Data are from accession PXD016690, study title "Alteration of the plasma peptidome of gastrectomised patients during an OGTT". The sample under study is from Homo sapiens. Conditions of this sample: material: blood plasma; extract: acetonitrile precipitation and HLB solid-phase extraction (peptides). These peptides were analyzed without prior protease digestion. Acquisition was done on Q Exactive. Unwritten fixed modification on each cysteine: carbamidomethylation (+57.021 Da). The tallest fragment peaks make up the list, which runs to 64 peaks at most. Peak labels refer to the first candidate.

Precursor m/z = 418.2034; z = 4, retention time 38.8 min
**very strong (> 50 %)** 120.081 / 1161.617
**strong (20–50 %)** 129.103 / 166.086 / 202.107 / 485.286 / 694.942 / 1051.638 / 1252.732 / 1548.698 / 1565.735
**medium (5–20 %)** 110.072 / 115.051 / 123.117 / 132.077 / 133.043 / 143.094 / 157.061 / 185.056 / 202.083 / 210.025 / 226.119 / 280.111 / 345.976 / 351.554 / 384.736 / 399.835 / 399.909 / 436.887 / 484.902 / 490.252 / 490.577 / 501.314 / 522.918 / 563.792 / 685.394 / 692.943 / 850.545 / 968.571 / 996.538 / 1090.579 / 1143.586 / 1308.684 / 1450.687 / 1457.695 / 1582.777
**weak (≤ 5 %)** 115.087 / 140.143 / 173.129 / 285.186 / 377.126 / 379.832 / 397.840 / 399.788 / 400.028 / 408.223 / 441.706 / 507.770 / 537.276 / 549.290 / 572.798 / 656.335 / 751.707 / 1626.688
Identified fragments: 166.09 [y1 +F], 408.22 [y3 +NK], 537.28 [y4 +E], 1090.58 [y8], 1161.62 [y9 +A], 1308.68 [y10 +F], 490.25 [y11(3+) +C], 1582.78 [y12 +N], 202.08 [b2 +SN], 572.80 [y9-NH3(2+)], 1450.69 [y11-H2O], 1565.74 [y12-NH3], 185.06 [b2-NH3], 110.07 [imm H], 120.08 [imm F], 133.04 [imm C(cam)]
Candidates, best first: {"SNCFAIRHFENKF": "confident, 99%"}
Mods: only the fixed ones | Calculated mass: 1668.7831 Da | Precursor mass error: +0.8 ppm | Matched intensity: 40% | Bond coverage: 8 of 12 | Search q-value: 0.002 | Protein: Integral membrane protein 2B (ITM2B, Q9Y287) | Protein positions: 246-258 | Organism: Homo sapiens | Residues whose order the peaks leave open: I6-F9, N11-K12